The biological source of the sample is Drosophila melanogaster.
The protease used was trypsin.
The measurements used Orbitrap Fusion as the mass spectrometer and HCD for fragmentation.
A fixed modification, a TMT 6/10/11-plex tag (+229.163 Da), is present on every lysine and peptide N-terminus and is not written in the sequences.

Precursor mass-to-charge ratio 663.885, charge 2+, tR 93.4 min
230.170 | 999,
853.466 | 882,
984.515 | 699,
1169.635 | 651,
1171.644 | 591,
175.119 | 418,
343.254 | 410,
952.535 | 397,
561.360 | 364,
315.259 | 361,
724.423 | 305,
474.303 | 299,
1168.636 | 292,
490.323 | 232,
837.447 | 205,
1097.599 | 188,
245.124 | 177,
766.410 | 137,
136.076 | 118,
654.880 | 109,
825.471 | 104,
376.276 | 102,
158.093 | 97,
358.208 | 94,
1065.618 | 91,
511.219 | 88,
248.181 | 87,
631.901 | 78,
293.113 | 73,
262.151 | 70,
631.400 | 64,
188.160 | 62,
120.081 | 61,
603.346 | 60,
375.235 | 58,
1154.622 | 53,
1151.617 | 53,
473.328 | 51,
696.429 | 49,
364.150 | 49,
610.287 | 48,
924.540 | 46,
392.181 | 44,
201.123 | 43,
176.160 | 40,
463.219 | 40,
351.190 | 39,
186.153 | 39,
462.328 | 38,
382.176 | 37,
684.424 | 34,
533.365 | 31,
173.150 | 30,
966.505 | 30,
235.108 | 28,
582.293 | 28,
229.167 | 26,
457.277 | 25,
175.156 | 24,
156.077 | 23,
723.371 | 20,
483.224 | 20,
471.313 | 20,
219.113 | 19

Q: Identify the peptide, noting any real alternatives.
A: IFAYEVLSR (0.99)

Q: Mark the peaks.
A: 175.119 y1; 262.151 y2; 375.235 y3; 474.303 y4; 603.346 y5; 766.410 y6; 837.447 y7; 984.515 y8; 343.254 b1; 490.323 b2; 561.360 b3; 724.423 b4; 853.466 b5; 952.535 b6; 1065.618 b7; 158.093 y1-NH3; 245.124 y2-NH3; 358.208 y3-NH3; 457.277 y4-NH3; 966.505 y8-H2O; 315.259 a1; 462.328 a2; 533.365 a3; 696.429 a4; 825.471 a5; 924.540 a6; 654.880 precursor-H2O^2+; 201.123 int(LS); 219.113 int(FA); 235.108 int(AY); 293.113 int(YE); 364.150 int(AYE); 382.176 int(FAY); 392.181 int(YEV); 463.219 int(AYEV); 511.219 int(FAYE); 120.081 Imm-F; 136.076 Imm-Y; 230.170 cleaved tag

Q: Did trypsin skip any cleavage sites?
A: No, none.

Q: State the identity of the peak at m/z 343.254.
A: Peak at m/z 343.254, assigned b1: the first residue (I), charge 1+.